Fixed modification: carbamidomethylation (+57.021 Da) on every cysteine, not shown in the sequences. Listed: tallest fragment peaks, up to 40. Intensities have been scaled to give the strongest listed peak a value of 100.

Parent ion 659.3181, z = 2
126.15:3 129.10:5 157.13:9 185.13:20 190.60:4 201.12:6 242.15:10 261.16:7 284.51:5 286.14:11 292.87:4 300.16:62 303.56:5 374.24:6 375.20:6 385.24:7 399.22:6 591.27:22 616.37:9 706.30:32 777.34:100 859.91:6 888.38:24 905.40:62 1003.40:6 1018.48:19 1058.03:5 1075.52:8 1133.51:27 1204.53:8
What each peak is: 157.13 a2; 185.13 b2; 242.15 internal LQ; 300.16 b3; 375.20 y3; 591.27 y5; 706.30 y6; 777.34 y7; 888.38 y8-NH3; 905.40 y8; 1018.48 y9; 1133.51 y10; 1204.53 y11
Proposed peptide: LADLQADTDAER
Conf.: 0.99
Modifications: none; Error: +0.6 ppm; Intensity explained: 79%; Cleavages seen: 8 of 11; Species: Spodoptera frugiperda; Residues the ladder does not order: T8-D9, A10-R12

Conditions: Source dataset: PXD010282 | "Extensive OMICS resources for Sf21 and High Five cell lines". Species in the dataset: Spodoptera frugiperda and Trichoplusia ni. Sample conditions: strain: High Five; material: cells; extract: tryptic peptides, high pH reversed-phase prefractionated; method: MaxQuant Andromeda peak list, HCD FTMS. Digestion enzyme: trypsin. Charge deconvolution was applied to those fragments whose charge was readable.